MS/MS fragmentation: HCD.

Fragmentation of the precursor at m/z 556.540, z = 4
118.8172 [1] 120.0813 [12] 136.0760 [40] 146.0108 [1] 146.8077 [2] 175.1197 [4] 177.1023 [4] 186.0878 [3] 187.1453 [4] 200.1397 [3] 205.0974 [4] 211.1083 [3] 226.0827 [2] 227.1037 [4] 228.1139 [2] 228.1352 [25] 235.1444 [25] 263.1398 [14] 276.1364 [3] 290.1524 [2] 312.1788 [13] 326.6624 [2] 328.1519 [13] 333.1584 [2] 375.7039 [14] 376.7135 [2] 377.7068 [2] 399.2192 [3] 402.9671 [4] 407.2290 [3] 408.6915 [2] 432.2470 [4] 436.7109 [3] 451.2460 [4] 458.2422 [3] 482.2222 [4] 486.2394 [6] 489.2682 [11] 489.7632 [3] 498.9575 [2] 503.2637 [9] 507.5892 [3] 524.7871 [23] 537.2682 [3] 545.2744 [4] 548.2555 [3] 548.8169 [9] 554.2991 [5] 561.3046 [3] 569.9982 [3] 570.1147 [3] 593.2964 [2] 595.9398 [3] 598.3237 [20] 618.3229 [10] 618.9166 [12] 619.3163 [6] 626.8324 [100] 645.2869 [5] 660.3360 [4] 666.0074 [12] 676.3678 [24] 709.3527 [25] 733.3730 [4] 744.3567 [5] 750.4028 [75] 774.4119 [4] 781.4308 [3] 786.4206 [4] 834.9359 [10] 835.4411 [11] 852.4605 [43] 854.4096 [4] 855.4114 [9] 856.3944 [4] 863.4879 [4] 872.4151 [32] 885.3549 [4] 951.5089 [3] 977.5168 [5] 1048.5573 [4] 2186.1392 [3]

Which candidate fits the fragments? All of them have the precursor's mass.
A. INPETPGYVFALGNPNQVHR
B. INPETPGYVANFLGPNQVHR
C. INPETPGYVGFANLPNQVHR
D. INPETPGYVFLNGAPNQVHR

Option C, INPETPGYVGFANLPNQVHR. The b and y ion matches total 13 for A, 13 for B, 19 for C and 13 for D.

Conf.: secure
Ion assignments: y1 175.1197; y2 312.1788; y6 750.4028; y6(2+) 375.7039; y7 863.4879; y7(2+) 432.2470; y8(2+) 489.2682; y9 1048.5573; y9(2+) 524.7871; y10(2+) 598.3237; y10(3+) 399.2192; y11(2+) 626.8324; y12(2+) 676.3678; y12(3+) 451.2460; y15(2+) 834.9359; y18(3+) 666.0074; b2 228.1352; b7 709.3527; b8 872.4151; y6-NH3 733.3730; y11-NH3(2+) 618.3229; b2-NH3 211.1083; b5-H2O 537.2682; b8-H2O 854.4096; a2 200.1397; int GF-CO 177.1023; int AN 186.0878; int GF 205.0974; int PE 227.1037; int YV-CO 235.1444; int YV 263.1398; int GFA 276.1364; int PET 328.1519; int FAN 333.1584; int PETPG 482.2222; int PETPGY 645.2869; immonium F 120.0813; immonium Y 136.0760; y15(2+) M+1 835.4411